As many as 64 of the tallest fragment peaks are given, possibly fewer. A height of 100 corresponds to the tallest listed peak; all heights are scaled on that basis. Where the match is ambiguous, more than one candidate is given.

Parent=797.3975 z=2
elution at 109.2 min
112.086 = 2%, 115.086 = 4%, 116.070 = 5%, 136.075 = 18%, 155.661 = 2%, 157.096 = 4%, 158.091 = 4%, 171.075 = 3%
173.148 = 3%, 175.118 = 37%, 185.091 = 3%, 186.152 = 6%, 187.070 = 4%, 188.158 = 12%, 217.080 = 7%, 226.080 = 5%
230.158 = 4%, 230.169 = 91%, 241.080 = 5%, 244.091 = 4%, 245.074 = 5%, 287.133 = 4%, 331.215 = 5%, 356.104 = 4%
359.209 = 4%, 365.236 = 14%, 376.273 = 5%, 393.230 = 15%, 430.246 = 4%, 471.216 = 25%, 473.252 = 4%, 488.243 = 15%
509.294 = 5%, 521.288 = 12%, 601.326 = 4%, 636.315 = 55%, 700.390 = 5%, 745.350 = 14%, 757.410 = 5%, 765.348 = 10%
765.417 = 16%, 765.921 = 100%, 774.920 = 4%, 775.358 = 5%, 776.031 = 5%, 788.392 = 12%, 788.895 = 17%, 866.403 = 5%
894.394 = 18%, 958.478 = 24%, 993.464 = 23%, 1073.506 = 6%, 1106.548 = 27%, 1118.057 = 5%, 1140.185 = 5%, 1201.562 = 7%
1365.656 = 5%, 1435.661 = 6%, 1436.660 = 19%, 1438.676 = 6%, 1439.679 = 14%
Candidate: [TMT6plex]-YQDEEVLPSER, probability 0.99
Chemical formula: C66[13C]4H109N16[15N]O25
Monoisotopic mass: 1592.7885 Da
Mass error: -5.1 ppm
Explained intensity: 60%
Precursor neutral mass: 1592.780 Da
Residues whose order the peaks leave open: P8-E10
Peak labels: 112.09 (immonium R-NH3); 136.08 (immonium Y); 157.10 (int. PS-CO); 158.09 (y1-NH3); 175.12 (y1); 185.09 (int. PS); 217.08 (int. SE); 230.17 (tag ion); 244.09 (int. QD); 245.07 (int. DE); 287.13 (y2-NH3); 365.24 (a1); 393.23 (b1); 471.22 (y4-NH3); 488.24 (y4); 521.29 (b2); 601.33 (y5); 636.32 (b3); 700.39 (y6); 788.39 (parent-H2O 2+); 788.90 (parent-H2O 2+ isotope); 866.40 (a5); 894.39 (b5); 958.48 (y8); 993.46 (b6); 1073.51 (y9); 1106.55 (b7); 1201.56 (y10)

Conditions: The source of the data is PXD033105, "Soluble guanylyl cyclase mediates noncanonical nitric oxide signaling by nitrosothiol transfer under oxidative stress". Species listed for the study: Mus musculus and Rattus norvegicus. Proteins were proteolysed with trypsin. Source instrument: Q Exactive HF.